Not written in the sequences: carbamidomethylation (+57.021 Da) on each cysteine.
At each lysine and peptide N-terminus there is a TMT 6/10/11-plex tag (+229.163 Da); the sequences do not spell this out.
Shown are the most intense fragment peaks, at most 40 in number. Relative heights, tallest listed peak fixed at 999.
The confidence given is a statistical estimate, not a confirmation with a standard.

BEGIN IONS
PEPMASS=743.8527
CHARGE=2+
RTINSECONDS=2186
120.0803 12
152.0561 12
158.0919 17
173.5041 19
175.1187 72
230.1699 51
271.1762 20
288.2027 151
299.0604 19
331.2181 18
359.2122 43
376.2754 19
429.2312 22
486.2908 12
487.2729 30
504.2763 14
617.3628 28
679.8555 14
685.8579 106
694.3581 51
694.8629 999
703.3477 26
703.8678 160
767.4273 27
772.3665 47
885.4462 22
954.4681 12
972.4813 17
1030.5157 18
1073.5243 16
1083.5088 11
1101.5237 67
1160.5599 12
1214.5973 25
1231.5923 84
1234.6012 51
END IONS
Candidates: {"EQSES(ph)LSELR": 0.95}
Modifications: phosphorylation on S5 | Chemical formula: C55[13C]4H101N15[15N]O26P | Calculated mass: 1485.6915 Da | Precursor mass error: -0.4 ppm | Intensity explained: 72% | Protein match: Microtubule cross-linking factor 3 (MTCL3, Q5TF21) | Taxon: Homo sapiens
Peak assignments: {"y1-NH3": 158.0919, "y1": 175.1187, "cleaved tag": 230.1699, "y2-NH3": 271.1762, "y2": 288.2027, "a1": 331.2181, "b1": 359.2122, "b2": 487.2729, "y4": 504.2763, "y5": 617.3628, "precursor-H3PO4(2+)": 694.8629, "b4": 703.3477, "b5-H3PO4": 772.3665, "b6-H3PO4": 885.4462, "b7-H3PO4": 972.4813, "y9-H3PO4": 1030.5157, "b8-H3PO4": 1101.5237, "b9-H3PO4": 1214.5973}

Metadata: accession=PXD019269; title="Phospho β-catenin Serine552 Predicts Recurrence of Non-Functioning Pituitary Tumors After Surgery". Organism: Homo sapiens. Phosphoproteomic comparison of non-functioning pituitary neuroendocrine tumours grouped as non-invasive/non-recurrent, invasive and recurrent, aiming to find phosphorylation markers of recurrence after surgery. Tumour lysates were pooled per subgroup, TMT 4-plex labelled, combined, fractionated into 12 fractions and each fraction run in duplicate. SDS lysis of frozen tumour tissue, pooling per subgroup, trypsin digestion, TMT 4-plex labelling, basic pH RP fractionation into 12 fractions, TiO2 phosphopeptide enrichment; nanoLC-MS/MS on Orbitrap Fusion/Velos, HCD, data-dependent. The peptides come from proteins digested with trypsin. Peptide fragmentation: HCD.